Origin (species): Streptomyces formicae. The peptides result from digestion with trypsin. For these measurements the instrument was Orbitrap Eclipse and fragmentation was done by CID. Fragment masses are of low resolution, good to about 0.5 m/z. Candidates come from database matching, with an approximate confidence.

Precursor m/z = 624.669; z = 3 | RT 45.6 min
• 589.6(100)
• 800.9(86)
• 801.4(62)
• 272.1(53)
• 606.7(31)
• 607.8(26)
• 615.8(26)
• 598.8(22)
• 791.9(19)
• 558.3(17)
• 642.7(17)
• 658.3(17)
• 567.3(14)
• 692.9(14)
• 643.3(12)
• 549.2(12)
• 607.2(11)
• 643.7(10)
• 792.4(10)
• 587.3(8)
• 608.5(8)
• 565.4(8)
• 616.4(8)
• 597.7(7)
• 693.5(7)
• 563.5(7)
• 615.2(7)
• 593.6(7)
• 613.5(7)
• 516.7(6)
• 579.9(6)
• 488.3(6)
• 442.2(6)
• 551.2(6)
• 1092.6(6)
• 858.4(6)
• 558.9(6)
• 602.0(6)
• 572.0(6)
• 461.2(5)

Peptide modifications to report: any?
Yes. To report: a TMTpro tag on the N-terminus.

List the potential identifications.
(tmtpro)-HLGGNSSGTVAVTDPR, very strong

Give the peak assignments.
{"y2": 272.1, "b1": 442.2, "y4": 488.3, "b9-18(2+)": 549.2, "b9(2+)": 558.3, "y5": 587.3, "b10-18(2+)": 598.8, "b11(2+)": 643.3, "y6": 658.3, "b12(2+)": 692.9, "b14-18(2+)": 791.9, "b14(2+)": 800.9, "y8": 858.4}

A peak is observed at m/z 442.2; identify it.
m/z: 442.2 | Ion: b1 | Description: the first residue (H), charge 1+

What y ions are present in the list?
y2, y4, y5, y6 and y8.

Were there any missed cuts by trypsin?
Count: 0.

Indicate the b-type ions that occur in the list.
b1, b9, b11, b12 and b14.